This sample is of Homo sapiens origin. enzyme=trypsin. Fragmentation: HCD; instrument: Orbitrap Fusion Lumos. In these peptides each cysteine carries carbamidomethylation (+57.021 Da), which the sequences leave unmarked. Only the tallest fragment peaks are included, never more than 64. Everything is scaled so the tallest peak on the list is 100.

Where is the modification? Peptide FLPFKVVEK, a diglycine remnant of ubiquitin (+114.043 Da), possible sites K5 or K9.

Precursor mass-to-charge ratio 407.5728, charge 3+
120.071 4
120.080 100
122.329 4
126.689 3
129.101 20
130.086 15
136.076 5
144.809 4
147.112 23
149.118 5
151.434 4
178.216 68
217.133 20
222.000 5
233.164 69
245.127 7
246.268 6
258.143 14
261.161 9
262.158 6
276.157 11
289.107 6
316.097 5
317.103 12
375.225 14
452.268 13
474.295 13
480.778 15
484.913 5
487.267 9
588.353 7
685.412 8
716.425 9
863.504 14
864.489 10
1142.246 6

The site that agrees with y1 at 147.112, y3 at 375.225 and y4 at 474.295 is K5 and not K9. FLPFK(gg)VVEK, modified at K5.

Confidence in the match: confident
Fragment matches: 147.112 = y1; 276.157 = y2; 375.225 = y3; 474.295 = y4; 716.425 = y5; 863.504 = y6; 480.778 = y7^2; 261.161 = b2; 129.101 = y1-H2O; 130.086 = y1-NH3; 258.143 = y2-H2O; 487.267 = b4-H2O; 233.164 = a2; 217.133 = int PF-CO; 245.127 = int PF; 588.353 = int FK(gg)VV; 120.080 = immonium F